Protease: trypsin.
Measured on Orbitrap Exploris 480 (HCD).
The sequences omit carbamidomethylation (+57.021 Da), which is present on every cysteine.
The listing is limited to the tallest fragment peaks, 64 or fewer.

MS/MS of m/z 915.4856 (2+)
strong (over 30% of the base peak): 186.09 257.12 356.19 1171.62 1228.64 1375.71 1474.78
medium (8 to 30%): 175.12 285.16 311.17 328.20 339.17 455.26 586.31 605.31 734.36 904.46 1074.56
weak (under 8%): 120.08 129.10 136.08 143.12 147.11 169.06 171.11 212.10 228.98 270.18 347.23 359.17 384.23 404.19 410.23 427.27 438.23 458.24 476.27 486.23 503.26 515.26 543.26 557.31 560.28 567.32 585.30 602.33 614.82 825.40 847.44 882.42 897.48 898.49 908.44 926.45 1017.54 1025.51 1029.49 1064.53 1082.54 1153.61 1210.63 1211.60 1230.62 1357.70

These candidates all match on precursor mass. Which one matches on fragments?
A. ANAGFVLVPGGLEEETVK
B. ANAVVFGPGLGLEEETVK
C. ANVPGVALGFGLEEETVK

(B)

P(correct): 99%
Annotation: imm. F at 120.08; y1-18 at 129.10; internal AV-28 at 143.12; y1 at 147.11; b2-17 at 169.06; internal AV at 171.11; b2 at 186.09; internal GPG at 212.10; b3 at 257.12; internal AVV at 270.18; internal NAV at 285.16; a4 at 328.20; b4-17 at 339.17; y3 at 347.23; b4 at 356.19; internal FGPG at 359.17; internal NAVV at 384.23; a5 at 427.27; b5-17 at 438.23; b5 at 455.26; y4 at 476.27; b6-17 at 585.30; y11^2 at 586.31; b6 at 602.33; y5 at 605.31; y12^2 at 614.82; y6 at 734.36; y7 at 847.44; y8 at 904.46; y9 at 1017.54; y10 at 1074.56; y11-18 at 1153.61; y11 at 1171.62; y12-18 at 1210.63; y12 at 1228.64; y13-18 at 1357.70; y13 at 1375.71; y14 at 1474.78